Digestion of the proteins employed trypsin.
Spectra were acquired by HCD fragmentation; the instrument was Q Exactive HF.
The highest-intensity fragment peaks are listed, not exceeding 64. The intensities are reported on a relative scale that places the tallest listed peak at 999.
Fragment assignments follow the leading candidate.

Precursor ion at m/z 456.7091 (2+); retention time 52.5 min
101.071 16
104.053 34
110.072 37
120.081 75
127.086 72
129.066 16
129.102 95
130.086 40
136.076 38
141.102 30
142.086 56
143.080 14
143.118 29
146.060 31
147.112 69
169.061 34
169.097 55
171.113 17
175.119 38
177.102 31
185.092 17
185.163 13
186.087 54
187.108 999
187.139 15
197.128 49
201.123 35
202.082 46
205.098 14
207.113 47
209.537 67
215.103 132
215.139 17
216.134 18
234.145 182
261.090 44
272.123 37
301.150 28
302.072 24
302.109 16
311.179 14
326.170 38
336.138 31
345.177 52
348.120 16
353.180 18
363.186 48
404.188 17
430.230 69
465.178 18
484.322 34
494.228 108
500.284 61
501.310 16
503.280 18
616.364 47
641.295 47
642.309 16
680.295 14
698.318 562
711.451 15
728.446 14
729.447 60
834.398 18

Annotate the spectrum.
147.112 = y1 +K, 234.145 = y2 +S, 363.186 = y3 +E, 494.228 = y4 +M, 641.295 = y5 +F, 698.318 = y6 +G, 215.103 = b2 +DV, 272.123 = b3 +G, 129.102 = y1-H2O, 130.086 = y1-NH3, 216.134 = y2-H2O, 345.177 = y3-H2O, 187.108 = a2, 177.102 = internal GF-CO, 205.098 = internal GF, 261.090 = internal ME, 336.138 = internal GFM, 348.120 = internal MES, 465.178 = internal GFME, 104.053 = M immonium, 120.081 = F immonium

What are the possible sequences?
DVGFMESK (0.99)

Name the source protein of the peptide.
Cysteine desulfurase (BSQ49_07410, A0A3S6QPR5, Liquorilactobacillus hordei), residues 29 to 36.

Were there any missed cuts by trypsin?
It has none.

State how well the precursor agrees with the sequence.
The m/z should be 456.7102 in theory, so the error is -2.4 ppm.

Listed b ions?
b2 and b3.